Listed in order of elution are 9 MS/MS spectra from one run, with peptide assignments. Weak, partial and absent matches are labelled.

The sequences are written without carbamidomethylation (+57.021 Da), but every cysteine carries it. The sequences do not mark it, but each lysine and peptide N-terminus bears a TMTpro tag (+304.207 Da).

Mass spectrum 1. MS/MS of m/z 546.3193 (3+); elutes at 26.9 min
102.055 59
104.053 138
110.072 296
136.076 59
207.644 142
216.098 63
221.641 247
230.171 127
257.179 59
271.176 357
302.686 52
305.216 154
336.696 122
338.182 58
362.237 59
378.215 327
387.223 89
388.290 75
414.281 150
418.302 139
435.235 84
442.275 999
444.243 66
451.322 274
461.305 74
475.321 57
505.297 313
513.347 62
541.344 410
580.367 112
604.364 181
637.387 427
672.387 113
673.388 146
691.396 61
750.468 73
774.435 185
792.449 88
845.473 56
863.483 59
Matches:
1. HVMTNLGEK, probability 0.99
Assigned peaks: 442.275 = b1; 637.387 = y3; 541.344 = b2; 271.176 = b2^2; 378.215 = b4-H2O^2; 110.072 = imm(H); 451.322 = y1; 221.641 = b1^2; 305.216 = tag ion; 414.281 = a1; 104.053 = imm(M); 336.696 = b3^2; 672.387 = b3; 580.367 = y2; 387.223 = b4^2; 435.235 = b5-H2O^2; 750.468 = y4; 444.243 = b5^2; 216.098 = internal TN; 513.347 = a2; 102.055 = imm(E)

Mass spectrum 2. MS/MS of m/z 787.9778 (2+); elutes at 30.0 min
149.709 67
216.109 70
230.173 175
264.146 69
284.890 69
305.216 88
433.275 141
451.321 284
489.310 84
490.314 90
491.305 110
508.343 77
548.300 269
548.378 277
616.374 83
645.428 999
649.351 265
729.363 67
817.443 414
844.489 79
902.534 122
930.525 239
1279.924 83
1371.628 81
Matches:
1. QDTPALPPK, probability 0.99
Assigned peaks: 645.428 = y3; 817.443 = b5; 451.321 = y1; 548.378 = y2; 548.300 = b2; 649.351 = b3; 930.525 = b6; 433.275 = b1; 902.534 = a6; 305.216 = tag ion

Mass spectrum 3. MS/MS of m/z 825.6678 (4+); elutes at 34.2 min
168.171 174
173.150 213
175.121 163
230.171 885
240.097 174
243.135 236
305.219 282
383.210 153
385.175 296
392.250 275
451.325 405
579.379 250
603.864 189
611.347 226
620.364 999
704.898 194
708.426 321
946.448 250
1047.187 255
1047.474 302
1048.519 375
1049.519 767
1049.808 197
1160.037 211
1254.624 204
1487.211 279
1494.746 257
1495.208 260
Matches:
1. SLDWENPTEREDDSDKYCK, probability 0.90
Assigned peaks: 620.364 = b3; 451.325 = y1; 1047.474 = b15^2; 305.219 = tag ion; 392.250 = b1; 946.448 = b13^2; 1254.624 = b16-H2O^2; 704.898 = y6^2; 603.864 = y4^2

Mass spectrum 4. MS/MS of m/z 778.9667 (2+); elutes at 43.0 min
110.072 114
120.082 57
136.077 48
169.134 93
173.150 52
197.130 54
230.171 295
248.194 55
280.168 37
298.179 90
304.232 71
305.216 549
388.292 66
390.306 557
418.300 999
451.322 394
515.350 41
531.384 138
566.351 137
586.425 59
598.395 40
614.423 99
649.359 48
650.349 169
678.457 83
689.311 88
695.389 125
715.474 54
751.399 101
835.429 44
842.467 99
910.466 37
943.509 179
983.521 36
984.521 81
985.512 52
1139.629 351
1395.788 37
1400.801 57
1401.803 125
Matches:
1. LPVTFEDK, probability 0.99
Assigned peaks: 418.300 = b1; 390.306 = a1; 305.216 = tag ion; 451.322 = y1; 1139.629 = y7; 943.509 = y5; 566.351 = y2; 695.389 = y3; 614.423 = b3; 842.467 = y4; 169.134 = internal PV-CO; 298.179 = internal PVT; 586.425 = a3; 120.082 = imm(F); 197.130 = internal PV; 715.474 = b4; 515.350 = b2; 280.168 = internal PVT-H2O

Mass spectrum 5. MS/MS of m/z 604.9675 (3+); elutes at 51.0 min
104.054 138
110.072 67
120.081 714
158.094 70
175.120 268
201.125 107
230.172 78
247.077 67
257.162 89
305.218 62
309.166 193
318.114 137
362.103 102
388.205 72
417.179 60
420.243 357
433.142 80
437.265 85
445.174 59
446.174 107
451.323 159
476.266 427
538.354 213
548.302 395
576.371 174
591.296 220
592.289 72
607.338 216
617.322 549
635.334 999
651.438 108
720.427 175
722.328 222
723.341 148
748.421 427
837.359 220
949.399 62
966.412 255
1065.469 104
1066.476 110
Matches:
1. DQSLVEDMDAMVR, probability 0.99
Assigned peaks: 635.334 = b3; 617.322 = b3-H2O; 476.266 = y4; 748.421 = b4; 548.302 = b2; 420.243 = b1; 175.120 = y1; 966.412 = y8; 722.328 = y6; 591.296 = y5; 837.359 = y7; 607.338 = a3; 720.427 = a4; 104.054 = imm(M); 318.114 = internal MDA; 1066.476 = y9+i; 201.125 = internal SL; 1065.469 = y9; 362.103 = internal DMD; 257.162 = y2-NH3; 433.142 = internal DMDA; 388.205 = y3-NH3; 158.094 = y1-NH3; 247.077 = internal DM; 305.218 = tag ion; 417.179 = internal DAMV

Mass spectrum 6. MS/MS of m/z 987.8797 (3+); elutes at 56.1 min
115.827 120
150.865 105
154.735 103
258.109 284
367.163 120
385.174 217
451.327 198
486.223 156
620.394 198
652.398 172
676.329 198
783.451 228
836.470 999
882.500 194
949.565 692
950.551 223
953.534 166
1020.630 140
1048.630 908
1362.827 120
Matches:
1. TTLTDLVPGTEYGVGISAVMNSK, probability 0.90
Assigned peaks: 836.470 = b5; 1048.630 = b7; 949.565 = b6; 385.174 = internal PGTE; 451.327 = y1; 620.394 = b3; 882.500 = y5; 652.398 = y3; 953.534 = y6; 1020.630 = a7

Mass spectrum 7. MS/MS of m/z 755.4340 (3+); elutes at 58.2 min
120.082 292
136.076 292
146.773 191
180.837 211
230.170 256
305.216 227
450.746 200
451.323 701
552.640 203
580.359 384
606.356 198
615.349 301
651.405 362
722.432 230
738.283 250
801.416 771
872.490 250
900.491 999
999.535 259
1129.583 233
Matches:
1. FYEGVVELSLTAAEK, probability 0.99
Assigned peaks: 900.491 = b5; 801.416 = b4; 451.323 = y1; 580.359 = y2; 651.405 = y3; 615.349 = b2; 136.076 = imm(Y); 120.082 = imm(F); 999.535 = b6; 872.490 = a5; 722.432 = y4; 305.216 = tag ion

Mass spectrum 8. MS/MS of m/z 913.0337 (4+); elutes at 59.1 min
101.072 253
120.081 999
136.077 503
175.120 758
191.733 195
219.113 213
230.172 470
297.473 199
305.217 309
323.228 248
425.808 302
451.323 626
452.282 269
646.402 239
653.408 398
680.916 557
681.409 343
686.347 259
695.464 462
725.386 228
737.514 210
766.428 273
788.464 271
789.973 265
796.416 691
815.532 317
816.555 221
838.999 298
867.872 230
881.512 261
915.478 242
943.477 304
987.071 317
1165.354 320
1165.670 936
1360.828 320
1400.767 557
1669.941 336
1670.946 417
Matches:
1. KIPTGAEASNVLVGEVDFLERPIIAFVR, probability 0.60
Assigned peaks: 120.081 = imm(F); 175.120 = y1; 680.916 = y11^2; 653.408 = b7^2; 1360.828 = y11; 815.532 = y7; 987.071 = y17^2; 305.217 = tag ion; 425.808 = b2^2; 838.999 = b11^2; 737.514 = b1

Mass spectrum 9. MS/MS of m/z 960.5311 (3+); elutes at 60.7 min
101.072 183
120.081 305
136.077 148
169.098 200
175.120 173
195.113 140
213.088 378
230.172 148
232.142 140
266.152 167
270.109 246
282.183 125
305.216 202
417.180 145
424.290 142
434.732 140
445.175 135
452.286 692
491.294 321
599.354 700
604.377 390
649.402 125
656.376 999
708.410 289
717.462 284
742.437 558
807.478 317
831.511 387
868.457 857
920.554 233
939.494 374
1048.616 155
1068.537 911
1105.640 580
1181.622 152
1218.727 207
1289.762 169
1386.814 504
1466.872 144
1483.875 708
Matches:
1. FFGPDAEISQPPALGQLVSLYLGR, probability 0.99
Assigned peaks: 656.376 = b3; 1068.537 = b7; 868.457 = b5; 1483.875 = y14; 599.354 = b2; 452.286 = b1; 1105.640 = y10; 742.437 = y14^2; 1386.814 = y13; 213.088 = internal PD; 939.494 = b6; 807.478 = y7; 120.081 = imm(F); 708.410 = y6; 270.109 = internal GPD; 920.554 = y8; 1218.727 = y11; 305.216 = tag ion; 169.098 = internal PA; 101.072 = imm(Q); 175.120 = y1; 1289.762 = y12; 266.152 = internal PPA; 1048.616 = y9; 1181.622 = b8; 136.077 = imm(Y); 417.180 = internal FGPD; 424.290 = a1; 195.113 = internal PP; 232.142 = y2; 282.183 = internal PAL

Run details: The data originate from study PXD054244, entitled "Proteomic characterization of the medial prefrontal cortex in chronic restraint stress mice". organism=Mus musculus. Sample details: material: medial prefrontal cortex. Protein cleavage by trypsin. MS/MS acquired on Orbitrap Fusion Lumos.